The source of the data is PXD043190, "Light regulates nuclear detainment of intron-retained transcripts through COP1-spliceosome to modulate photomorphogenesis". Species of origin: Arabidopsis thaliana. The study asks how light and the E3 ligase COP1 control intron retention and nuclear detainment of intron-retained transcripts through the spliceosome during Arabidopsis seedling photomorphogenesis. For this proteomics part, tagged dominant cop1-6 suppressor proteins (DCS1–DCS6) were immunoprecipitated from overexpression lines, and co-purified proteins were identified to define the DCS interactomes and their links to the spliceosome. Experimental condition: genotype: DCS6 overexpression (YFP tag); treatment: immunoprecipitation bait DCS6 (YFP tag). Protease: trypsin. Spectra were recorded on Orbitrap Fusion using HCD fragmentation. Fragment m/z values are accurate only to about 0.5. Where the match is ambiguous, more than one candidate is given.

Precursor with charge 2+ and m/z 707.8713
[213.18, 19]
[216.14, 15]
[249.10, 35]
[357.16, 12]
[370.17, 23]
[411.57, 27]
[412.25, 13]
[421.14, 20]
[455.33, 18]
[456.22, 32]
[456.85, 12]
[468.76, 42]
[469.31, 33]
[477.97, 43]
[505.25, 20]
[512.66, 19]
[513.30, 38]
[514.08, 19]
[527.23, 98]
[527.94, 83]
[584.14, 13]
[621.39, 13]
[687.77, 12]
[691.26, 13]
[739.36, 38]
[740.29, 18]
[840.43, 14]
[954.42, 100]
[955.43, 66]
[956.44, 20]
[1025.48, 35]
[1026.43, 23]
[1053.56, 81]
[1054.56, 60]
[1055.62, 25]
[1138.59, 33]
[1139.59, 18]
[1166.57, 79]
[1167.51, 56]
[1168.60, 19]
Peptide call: RAEVGPETNVLVM (0.99)
Mods: none
Molecular formula: C60H103N17O20S
Theoretical neutral mass: 1413.7286 Da
Precursor mass error: -0.4 ppm
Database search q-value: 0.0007
Protein: Sorbitol dehydrogenase (SDH, Q9FJ95)
Organism: Arabidopsis thaliana
Cleavage: one end was not made by the enzyme
Stretches of unproven order: R1-E3, P6-E7, V12-M13
Assigned peaks:
[213.18, 19] <?>
[216.14, 15] <?>
[249.10, 35] <y2>
[357.16, 12] <b3>
[370.17, 23] <b7++>
[411.57, 27] <?>
[412.25, 13] <?>
[421.14, 20] <?>
[455.33, 18] <?>
[456.22, 32] <b4>
[456.85, 12] <?>
[468.76, 42] <?>
[469.31, 33] <?>
[477.97, 43] <b9++>
[505.25, 20] <?>
[512.66, 19] <?>
[513.30, 38] <b5>
[514.08, 19] <?>
[527.23, 98] <b10++>
[527.94, 83] <?>
[584.14, 13] <?>
[621.39, 13] <?>
[687.77, 12] <?>
[691.26, 13] <?>
[739.36, 38] <b7>
[740.29, 18] <b7 isotope>
[840.43, 14] <b8>
[954.42, 100] <b9>
[955.43, 66] <b9 isotope>
[956.44, 20] <?>
[1025.48, 35] <?>
[1026.43, 23] <?>
[1053.56, 81] <b10>
[1054.56, 60] <b10 isotope>
[1055.62, 25] <?>
[1138.59, 33] <?>
[1139.59, 18] <?>
[1166.57, 79] <b11>
[1167.51, 56] <b11 isotope>
[1168.60, 19] <?>